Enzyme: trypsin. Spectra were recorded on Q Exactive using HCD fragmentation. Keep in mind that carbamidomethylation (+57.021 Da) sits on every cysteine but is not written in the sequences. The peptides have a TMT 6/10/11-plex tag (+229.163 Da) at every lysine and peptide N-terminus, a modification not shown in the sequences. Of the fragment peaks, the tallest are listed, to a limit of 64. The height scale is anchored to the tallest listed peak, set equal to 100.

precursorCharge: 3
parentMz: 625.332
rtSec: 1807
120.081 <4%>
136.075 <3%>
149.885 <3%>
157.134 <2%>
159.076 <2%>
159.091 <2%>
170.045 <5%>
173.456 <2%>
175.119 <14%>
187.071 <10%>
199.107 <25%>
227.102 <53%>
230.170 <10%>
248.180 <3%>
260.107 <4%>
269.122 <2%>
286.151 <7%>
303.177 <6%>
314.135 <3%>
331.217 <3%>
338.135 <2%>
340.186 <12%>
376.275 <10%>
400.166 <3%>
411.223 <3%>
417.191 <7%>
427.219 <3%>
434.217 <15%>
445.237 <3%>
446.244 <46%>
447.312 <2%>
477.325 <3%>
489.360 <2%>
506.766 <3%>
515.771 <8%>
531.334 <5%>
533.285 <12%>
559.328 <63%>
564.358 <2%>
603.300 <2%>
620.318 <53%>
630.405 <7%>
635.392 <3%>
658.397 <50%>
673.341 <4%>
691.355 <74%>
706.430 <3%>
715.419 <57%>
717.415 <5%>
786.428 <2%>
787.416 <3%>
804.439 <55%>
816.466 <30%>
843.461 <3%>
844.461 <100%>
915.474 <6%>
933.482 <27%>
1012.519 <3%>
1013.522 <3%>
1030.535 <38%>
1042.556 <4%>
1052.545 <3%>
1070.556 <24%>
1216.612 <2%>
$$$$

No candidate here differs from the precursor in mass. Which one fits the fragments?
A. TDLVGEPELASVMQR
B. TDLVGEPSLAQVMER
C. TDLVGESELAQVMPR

A fits best. b and y ions with a match: 17 for A, 11 for B and 10 for C.

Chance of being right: 0.99
Peak identities: y1 175.119; y2 303.177; y3 434.217; y4 533.285; y5 620.318; y6 691.355; y7 804.439; y8 933.482; y9 1030.535; y9²⁺ 515.771; b1 331.217; b2 446.244; b3 559.328; b4 658.397; b5 715.419; b6 844.461; b8 1070.556; y2-NH3 286.151; y3-NH3 417.191; y6-H2O 673.341; y7-H2O 786.428; y7-NH3 787.416; y8-H2O 915.474; y9-H2O 1012.519; y9-H2O²⁺ 506.766; b8-H2O 1052.545; a3 531.334; a4 630.405; a6 816.466; a8 1042.556; internal-AS 159.076; internal-GE 187.071; internal-EP-CO 199.107; internal-EP 227.102; internal-MQ 260.107; internal-PEL 340.186; internal-PELA 411.223; whole tag 230.170; y9-H2O M+1 1013.522